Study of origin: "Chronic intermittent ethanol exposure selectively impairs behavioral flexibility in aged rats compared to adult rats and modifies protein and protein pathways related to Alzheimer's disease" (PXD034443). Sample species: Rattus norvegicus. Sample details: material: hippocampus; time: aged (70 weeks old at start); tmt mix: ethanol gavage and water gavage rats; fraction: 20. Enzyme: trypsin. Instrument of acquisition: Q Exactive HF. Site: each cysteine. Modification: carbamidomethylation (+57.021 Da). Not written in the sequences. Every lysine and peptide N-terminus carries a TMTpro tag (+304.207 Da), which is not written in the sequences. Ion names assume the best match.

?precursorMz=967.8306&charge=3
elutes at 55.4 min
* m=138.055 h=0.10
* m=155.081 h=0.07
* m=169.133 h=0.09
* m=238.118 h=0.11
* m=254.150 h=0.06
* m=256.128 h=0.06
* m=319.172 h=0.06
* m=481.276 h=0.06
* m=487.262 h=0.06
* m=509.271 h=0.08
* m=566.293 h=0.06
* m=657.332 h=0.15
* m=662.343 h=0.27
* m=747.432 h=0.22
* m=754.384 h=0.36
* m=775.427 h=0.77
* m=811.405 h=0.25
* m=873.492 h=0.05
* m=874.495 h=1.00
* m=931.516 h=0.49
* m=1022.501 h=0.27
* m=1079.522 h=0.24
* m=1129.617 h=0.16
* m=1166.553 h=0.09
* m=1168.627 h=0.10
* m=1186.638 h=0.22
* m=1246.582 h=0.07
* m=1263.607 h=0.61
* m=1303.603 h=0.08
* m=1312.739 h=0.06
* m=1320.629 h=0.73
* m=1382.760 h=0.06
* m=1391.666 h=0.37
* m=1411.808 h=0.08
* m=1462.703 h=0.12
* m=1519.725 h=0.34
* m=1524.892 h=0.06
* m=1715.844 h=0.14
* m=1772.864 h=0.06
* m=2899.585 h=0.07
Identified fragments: 319.17 (y3 +GSR) | 487.26 (y5 +PA) | 657.33 (y7 +P(ox)G) | 754.38 (y8 +P) | 811.41 (y9 +G) | 1022.50 (y11 +PN) | 1079.52 (y12 +G) | 1166.55 (y13 +S) | 1263.61 (y14 +P) | 1320.63 (y15 +G) | 1391.67 (y16 +A) | 1462.70 (y17 +A) | 1519.73 (y18 +G) | 1715.84 (y20 +PV) | 1772.86 (y21 +G) | 662.34 (b4) | 775.43 (b5 +I) | 874.50 (b6 +V) | 931.52 (b7 +G) | 1129.62 (b9 +PT) | 1186.64 (b10 +G) | 1382.76 (b12 +PV) | 1246.58 (y14-NH3) | 1303.60 (y15-NH3) | 1168.63 (b10-H2O) | 747.43 (a5) | 155.08 (internal GP) | 238.12 (internal GPT-H2O) | 254.15 (internal VGP) | 256.13 (internal GPT) | 509.27 (internal PTGPVG)
Top candidate: GENGIVGPTGPVGAAGPSGPNGPP(ox)GPAGSR 75%
Measured neutral mass: 2900.470 Da